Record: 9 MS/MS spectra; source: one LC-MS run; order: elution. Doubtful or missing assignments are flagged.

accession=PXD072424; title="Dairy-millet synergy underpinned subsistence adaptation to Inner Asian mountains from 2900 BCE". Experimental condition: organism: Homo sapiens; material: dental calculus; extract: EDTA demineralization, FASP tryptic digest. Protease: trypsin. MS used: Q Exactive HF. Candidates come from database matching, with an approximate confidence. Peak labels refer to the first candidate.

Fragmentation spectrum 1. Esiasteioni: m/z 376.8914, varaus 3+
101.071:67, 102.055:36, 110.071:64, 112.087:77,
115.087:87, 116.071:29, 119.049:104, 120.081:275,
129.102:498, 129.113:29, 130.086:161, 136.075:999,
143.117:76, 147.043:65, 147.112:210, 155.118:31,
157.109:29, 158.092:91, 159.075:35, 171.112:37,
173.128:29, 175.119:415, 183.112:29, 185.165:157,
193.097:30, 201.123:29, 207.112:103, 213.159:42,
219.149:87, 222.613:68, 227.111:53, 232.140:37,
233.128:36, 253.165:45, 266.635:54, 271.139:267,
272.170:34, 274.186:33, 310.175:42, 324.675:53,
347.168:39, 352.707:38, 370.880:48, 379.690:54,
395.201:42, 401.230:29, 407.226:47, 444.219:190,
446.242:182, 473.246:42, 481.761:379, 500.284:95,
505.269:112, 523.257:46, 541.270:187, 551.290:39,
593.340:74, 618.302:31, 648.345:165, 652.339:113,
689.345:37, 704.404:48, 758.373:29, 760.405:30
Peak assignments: 147.112 -> y_1 +K | 310.175 -> y_2 +Y | 407.226 -> y_3 +P | 500.284 -> y_8^2+ | 129.102 -> y_1-H2O | 130.086 -> y_1-NH3 | 704.404 -> b_6-NH3 | 352.707 -> b_6-NH3^2+ | 401.230 -> b_7-NH3^2+ | 370.880 -> precursor-NH3^3+ | 102.055 -> immonium E | 112.087 -> immonium R-NH3 | 129.113 -> immonium R | 136.075 -> immonium Y
Top hit: KIRPPEPYK isolated at M+1 (65%)
Precursor neutral mass: 1127.652 Da (M+1 peak)

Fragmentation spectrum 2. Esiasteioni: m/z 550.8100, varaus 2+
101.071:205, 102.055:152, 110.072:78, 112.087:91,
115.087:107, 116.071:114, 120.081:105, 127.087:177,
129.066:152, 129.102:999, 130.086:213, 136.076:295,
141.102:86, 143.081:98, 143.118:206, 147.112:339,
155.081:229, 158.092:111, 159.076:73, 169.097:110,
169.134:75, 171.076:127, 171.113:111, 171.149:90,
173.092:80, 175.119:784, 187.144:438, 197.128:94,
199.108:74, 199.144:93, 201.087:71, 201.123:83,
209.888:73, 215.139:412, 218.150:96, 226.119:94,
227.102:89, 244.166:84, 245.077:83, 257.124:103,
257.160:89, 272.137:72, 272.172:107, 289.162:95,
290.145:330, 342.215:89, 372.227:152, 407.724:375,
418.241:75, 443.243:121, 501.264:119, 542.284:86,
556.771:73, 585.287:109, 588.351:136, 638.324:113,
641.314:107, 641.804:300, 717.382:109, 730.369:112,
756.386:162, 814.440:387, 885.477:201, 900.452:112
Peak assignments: 175.119 -> y_1 +R | 289.162 -> y_2 +N | 588.351 -> y_5 +LSV | 717.382 -> y_6 +E | 814.440 -> y_7 +P | 407.724 -> y_7^2+ | 885.477 -> y_8 +A | 443.243 -> y_8^2+ | 215.139 -> b_2 +TI | 158.092 -> y_1-NH3 | 272.137 -> y_2-NH3 | 197.128 -> b_2-H2O | 187.144 -> a_2 | 102.055 -> immonium E | 112.087 -> immonium R-NH3
Top hit: TIAPELSVNR isolated at M+1 (50%); alternatively TIAEPLSVNR isolated at M+1 (25%)
Precursor neutral mass: 1099.605 Da (M+1 peak)

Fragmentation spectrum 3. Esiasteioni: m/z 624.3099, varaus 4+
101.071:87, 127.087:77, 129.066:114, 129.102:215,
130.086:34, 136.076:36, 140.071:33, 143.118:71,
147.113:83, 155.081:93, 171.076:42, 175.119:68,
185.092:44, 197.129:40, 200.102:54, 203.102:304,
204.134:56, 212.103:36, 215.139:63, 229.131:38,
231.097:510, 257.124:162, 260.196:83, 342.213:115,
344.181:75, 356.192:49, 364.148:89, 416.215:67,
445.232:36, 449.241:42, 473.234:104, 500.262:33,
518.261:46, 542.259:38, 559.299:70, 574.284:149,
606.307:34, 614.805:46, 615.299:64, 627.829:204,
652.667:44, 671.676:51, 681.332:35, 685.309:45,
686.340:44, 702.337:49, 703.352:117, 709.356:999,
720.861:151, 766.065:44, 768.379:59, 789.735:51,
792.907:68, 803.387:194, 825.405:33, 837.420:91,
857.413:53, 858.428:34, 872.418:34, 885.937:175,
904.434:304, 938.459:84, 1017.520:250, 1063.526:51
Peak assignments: 147.113 -> y_1 +K | 768.379 -> y_8 | 825.405 -> y_9 +G | 681.332 -> y_15^2+ | 155.081 -> b_2 +GP | 129.102 -> y_1-H2O | 130.086 -> y_1-NH3 | 904.434 -> y_10-H2O | 720.861 -> y_16-H2O^2+ | 127.087 -> a_2
Top hit: GPRGETGPAGRPGEVGPPGPP(+15.99)GPAGEK (20%); alternatively GPRGETGPAGRPGEVGPPGPPGP(+15.99)AGEK (10%)
Precursor neutral mass: 2493.210 Da

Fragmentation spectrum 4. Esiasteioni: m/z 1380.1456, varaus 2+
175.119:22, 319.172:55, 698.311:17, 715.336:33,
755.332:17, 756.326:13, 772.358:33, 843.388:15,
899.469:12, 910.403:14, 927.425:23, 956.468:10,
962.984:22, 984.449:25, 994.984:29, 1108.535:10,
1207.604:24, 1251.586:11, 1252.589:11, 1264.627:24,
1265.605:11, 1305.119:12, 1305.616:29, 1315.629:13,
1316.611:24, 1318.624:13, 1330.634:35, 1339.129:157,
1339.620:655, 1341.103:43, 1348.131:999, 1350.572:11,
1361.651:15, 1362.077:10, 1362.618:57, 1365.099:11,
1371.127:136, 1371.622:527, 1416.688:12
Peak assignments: 175.119 -> y_1 +R | 319.172 -> y_3 +SG | 715.336 -> y_7 | 772.358 -> y_8 +G | 843.388 -> y_9 +A | 1207.604 -> y_13 | 1264.627 -> y_14 +G | 994.984 -> y_21^2+ | 927.425 -> b_10 | 984.449 -> b_11 +G | 698.311 -> y_7-NH3 | 755.332 -> y_8-NH3 | 962.984 -> y_21-CH4SO^2+ | 910.403 -> b_10-NH3 | 1371.127 -> precursor-H2O^2+ | 1371.622 -> precursor-NH3^2+
Top hit: QGPSGASGERGPP(+15.99)GPM(+15.99)GPPGLAGPP(+15.99)GESGR (25%); alternatively QGPSGASGERGPP(+15.99)GP(+15.99)MGPPGLAGPP(+15.99)GESGR (5%)
Precursor neutral mass: 2758.277 Da

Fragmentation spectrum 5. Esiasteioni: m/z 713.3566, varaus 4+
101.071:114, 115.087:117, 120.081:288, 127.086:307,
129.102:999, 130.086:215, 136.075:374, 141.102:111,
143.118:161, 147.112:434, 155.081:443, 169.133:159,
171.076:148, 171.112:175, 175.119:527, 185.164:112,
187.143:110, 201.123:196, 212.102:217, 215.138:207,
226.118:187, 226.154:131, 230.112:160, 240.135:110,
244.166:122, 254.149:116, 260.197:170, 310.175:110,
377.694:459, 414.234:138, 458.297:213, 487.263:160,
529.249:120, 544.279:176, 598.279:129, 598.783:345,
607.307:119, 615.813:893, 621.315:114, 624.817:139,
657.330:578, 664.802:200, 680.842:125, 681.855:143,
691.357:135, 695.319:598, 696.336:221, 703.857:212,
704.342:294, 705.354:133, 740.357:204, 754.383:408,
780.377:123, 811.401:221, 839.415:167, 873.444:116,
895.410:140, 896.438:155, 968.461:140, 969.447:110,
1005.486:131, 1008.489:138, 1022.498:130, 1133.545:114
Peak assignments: 147.112 -> y_1 +K | 544.279 -> y_6 | 657.330 -> y_7 +P(+15.99) | 754.383 -> y_8 +P | 377.694 -> y_8^2+ | 811.401 -> y_9 +G | 680.842 -> b_16^2+ | 129.102 -> y_1-H2O | 130.086 -> y_1-NH3
Top hit: GDAGAPGERGPPGLAGAPGLRGGAGPP(+15.99)GPEGGK (40%)
Precursor neutral mass: 2849.397 Da

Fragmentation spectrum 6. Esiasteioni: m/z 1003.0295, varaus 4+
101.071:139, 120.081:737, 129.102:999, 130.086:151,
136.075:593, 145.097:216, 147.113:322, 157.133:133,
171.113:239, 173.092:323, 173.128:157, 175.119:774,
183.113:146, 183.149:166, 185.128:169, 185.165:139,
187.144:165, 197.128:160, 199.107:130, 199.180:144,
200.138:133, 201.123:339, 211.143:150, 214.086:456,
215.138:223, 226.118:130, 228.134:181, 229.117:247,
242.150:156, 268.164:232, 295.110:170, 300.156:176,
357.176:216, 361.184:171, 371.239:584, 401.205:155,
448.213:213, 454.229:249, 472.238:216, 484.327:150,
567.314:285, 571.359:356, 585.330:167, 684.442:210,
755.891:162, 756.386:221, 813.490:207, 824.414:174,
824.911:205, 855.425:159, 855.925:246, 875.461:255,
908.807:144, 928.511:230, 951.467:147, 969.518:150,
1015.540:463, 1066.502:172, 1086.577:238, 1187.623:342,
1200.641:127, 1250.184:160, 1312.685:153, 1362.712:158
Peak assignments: 175.119 -> y_1 +R | 371.239 -> y_3 +PV | 484.327 -> y_4 +I | 571.359 -> y_5 +S | 684.442 -> y_6 +L | 969.518 -> b_9 | 875.461 -> b_17-NH3^2+ | 300.156 -> internal LDA | 401.205 -> internal TLDA | 120.081 -> immonium F
Top hit: TTLDAIKPEDN(+0.98)GKIVIGFRPESLDVIAAEDDLSIPVR isolated at M+1 (55%)
Precursor neutral mass: 4008.089 Da (M+1 peak)

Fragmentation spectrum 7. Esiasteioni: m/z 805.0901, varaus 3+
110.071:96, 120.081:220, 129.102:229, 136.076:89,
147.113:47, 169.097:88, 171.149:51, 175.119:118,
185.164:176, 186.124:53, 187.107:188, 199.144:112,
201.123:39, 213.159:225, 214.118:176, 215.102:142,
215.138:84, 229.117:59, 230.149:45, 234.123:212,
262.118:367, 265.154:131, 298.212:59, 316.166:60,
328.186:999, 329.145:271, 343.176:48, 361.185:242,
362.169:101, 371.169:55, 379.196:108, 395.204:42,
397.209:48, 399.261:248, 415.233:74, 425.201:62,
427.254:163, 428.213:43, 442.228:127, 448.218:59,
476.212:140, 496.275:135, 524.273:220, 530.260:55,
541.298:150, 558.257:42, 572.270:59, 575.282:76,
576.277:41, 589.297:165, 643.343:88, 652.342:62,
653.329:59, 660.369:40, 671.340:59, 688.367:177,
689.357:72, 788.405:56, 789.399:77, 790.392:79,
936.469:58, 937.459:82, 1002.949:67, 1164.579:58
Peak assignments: 175.119 -> y_1 +R | 652.342 -> y_5 | 789.399 -> y_6 +H | 395.204 -> y_6^2+ | 936.469 -> y_7 +F | 1164.579 -> y_9 +N(+0.98)I | 230.149 -> b_2 +TK | 110.071 -> immonium H | 120.081 -> immonium F | 136.076 -> immonium Y
Top hit: TKLEEHLEGIVN(+0.98)IFHQYSVR (80%)
Precursor neutral mass: 2412.248 Da

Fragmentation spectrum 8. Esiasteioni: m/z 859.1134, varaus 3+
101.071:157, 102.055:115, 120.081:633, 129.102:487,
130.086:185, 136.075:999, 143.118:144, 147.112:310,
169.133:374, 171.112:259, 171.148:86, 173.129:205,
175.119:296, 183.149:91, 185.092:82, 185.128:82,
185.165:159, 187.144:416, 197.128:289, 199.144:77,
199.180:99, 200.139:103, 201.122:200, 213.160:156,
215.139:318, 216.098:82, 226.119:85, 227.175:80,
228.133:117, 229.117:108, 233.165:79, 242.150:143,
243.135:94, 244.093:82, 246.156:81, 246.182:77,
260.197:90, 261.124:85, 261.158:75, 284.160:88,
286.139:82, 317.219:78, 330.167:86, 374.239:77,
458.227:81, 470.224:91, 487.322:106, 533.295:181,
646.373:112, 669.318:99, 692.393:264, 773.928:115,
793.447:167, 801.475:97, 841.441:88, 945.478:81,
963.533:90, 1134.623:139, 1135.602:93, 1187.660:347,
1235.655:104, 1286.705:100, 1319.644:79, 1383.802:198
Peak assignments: 147.112 -> y_1 +K | 260.197 -> y_2 +L | 317.219 -> y_3 +G | 533.295 -> y_5 +SE | 646.373 -> y_6 +L | 793.447 -> y_7 +F | 963.533 -> y_9 +GL | 1134.623 -> y_11 +GN | 1235.655 -> y_12 +T | 215.139 -> b_2 +TL | 330.167 -> b_3 +N(+0.98) | 458.227 -> b_4 +Q | 129.102 -> y_1-H2O | 130.086 -> y_1-NH3 | 197.128 -> b_2-H2O | 187.144 -> a_2 | 669.318 -> internal PDSQLQ | 101.071 -> immonium Q | 102.055 -> immonium E | 120.081 -> immonium F
Top hit: TLN(+0.98)QPDSQLQLTTGNGLFLSEGLK (90%)
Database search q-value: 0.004
Precursor neutral mass: 2574.318 Da

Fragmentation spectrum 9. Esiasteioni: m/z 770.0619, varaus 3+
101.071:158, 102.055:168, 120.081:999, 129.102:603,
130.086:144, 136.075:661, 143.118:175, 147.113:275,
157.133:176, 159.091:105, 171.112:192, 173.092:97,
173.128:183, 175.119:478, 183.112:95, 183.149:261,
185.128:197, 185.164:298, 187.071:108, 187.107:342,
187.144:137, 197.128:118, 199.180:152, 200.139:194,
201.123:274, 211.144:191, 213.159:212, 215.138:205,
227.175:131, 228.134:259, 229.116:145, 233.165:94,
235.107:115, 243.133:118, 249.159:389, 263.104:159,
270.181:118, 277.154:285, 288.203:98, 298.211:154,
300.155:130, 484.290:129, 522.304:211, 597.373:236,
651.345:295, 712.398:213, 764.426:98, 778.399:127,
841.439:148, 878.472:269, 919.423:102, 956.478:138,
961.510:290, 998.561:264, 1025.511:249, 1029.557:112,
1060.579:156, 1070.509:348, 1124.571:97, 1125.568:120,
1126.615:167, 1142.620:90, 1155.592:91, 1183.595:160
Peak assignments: 175.119 -> y_1 +R | 288.203 -> y_2 +I | 522.304 -> y_4 +FS | 651.345 -> y_5 +E | 764.426 -> y_6 +L | 878.472 -> y_7 +N | 1025.511 -> y_8 +M(+15.99) | 1124.571 -> y_9 +V | 484.290 -> b_4 | 597.373 -> b_5 +L | 712.398 -> b_6 +D | 841.439 -> b_7 +E | 956.478 -> b_8 +N(+0.98) | 1070.509 -> b_9 +N | 1183.595 -> b_10 +L | 961.510 -> y_8-CH4SO | 1060.579 -> y_9-CH4SO | 120.081 -> b_2-NH3^2+ | 1155.592 -> a_10 | 102.055 -> immonium E | 1125.568 -> y_9 isotope
Top hit: RVEVLDEN(+0.98)NLVM(+15.99)NLEFSIR isolated at M+1 (90%)
Precursor neutral mass: 2307.164 Da (M+1 peak)